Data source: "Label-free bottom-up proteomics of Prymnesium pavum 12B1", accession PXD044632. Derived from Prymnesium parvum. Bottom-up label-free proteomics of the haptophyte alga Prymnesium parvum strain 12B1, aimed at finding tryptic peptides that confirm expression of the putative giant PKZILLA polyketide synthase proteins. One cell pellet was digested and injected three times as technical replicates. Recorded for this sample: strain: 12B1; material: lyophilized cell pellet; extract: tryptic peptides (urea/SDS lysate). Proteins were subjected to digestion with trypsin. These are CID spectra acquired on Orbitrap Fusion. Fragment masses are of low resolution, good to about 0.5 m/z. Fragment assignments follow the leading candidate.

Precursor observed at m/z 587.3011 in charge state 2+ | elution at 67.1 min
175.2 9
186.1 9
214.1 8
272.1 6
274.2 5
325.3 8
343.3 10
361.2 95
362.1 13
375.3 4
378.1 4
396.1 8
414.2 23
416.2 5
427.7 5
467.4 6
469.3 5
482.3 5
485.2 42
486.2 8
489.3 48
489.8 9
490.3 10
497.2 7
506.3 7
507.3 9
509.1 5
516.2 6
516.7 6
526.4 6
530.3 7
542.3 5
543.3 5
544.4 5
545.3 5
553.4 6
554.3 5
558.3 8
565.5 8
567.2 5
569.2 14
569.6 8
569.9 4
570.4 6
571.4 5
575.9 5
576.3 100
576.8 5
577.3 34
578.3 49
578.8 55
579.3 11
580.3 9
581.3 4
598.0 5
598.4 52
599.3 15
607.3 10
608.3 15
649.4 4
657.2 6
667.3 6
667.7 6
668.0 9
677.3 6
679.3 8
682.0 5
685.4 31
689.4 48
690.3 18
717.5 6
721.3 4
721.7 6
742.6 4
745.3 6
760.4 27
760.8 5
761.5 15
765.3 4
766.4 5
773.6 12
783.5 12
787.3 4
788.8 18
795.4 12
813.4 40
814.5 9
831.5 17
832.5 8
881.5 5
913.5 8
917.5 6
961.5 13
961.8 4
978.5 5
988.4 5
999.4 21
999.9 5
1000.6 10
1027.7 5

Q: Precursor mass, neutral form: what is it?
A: Result 1172.588 Da; calc: (m/z − 1.00728) × 2.

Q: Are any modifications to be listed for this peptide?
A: No, none.

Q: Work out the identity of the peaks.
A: y1 +R = 175.2; y2 +W = 361.2; y3 +Q = 489.3; y4 +S = 576.3; y5 +L = 689.4; y6 +A = 760.4; y7 +A = 831.5; b3 +AAA = 214.1; b4 +E = 343.3; b5 +A = 414.2; b6 +A = 485.2; b7 +L = 598.4; b8 +S = 685.4; b9 +Q = 813.4; b10 +W = 999.4; y4-18 = 558.3; y9-18^2+ = 507.3; b4-18 = 325.3; b5-18 = 396.1; b8-18 = 667.3; b9-18 = 795.4; a3 = 186.1; precursor-18^2+ = 578.8; y2 iso1 = 362.1; b6 iso1 = 486.2; b7 iso1 = 599.3; y5 iso1 = 690.3; b9 iso1 = 814.5; y7 iso1 = 832.5

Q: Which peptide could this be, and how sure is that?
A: AAAEAALSQWR
Conf.: very strong

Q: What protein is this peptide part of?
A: Nuclear protein MDM1 (AB1Y20_014480, A0AB34IDU3), residues 295 to 305.

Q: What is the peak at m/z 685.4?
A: m/z 685.4 is labelled b8, which refers to the first 8 residues (AAAEAALS), charge 1+.

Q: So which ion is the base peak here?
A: Peak m/z 576.3 -> y4: the last 4 residues (SQWR), charge 1+.

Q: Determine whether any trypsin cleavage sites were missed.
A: It has none.